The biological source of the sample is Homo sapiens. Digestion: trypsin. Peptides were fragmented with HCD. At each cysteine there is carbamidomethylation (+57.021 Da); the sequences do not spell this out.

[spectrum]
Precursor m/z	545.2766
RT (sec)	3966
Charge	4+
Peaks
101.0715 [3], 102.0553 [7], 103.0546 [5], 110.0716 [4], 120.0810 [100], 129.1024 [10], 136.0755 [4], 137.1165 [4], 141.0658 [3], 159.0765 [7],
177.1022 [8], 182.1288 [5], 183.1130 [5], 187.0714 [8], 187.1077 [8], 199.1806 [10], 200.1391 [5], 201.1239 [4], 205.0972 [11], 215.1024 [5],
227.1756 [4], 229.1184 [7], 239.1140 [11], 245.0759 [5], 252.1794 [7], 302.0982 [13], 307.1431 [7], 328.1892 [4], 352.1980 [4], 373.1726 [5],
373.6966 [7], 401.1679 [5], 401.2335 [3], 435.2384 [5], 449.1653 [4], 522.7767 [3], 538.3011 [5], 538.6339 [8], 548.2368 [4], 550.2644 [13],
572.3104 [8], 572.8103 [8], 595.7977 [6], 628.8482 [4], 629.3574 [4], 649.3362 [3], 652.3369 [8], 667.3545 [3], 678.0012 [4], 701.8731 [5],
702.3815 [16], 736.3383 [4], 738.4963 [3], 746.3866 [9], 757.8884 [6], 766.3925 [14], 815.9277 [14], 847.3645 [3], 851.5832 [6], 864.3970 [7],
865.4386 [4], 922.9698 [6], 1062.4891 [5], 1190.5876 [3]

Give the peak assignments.
307.1431,y2 +CK
435.2384,y3 +K
550.2644,y4 +D
649.3362,y5 +V
746.3866,y6 +P
373.6966,y6++
1062.4891,y9 +DSN
1190.5876,y10 +K
595.7977,y10++
652.3369,y11++ +I
701.8731,y12++ +V
766.3925,y13++ +E
815.9277,y14++ +V
922.9698,y16++ +DV
205.0972,b2 +FG
449.1653,b4 +ED
548.2368,b5 +V
678.0012,b18+++
129.1024,y1-H2O
757.8884,y13-NH3++
177.1022,a2
159.0765,int. GE-CO
187.0714,int. GE
187.1077,int. DV-CO
201.1239,int. VE-CO
215.1024,int. DV
229.1184,int. VE
245.0759,int. ED
302.0982,int. GED
328.1892,int. VVE
401.1679,int. GEDV
102.0553,Imm-E
120.0810,Imm-F

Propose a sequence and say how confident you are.
1) FGEDVVEVIKDSNPVDKCK, probability 99%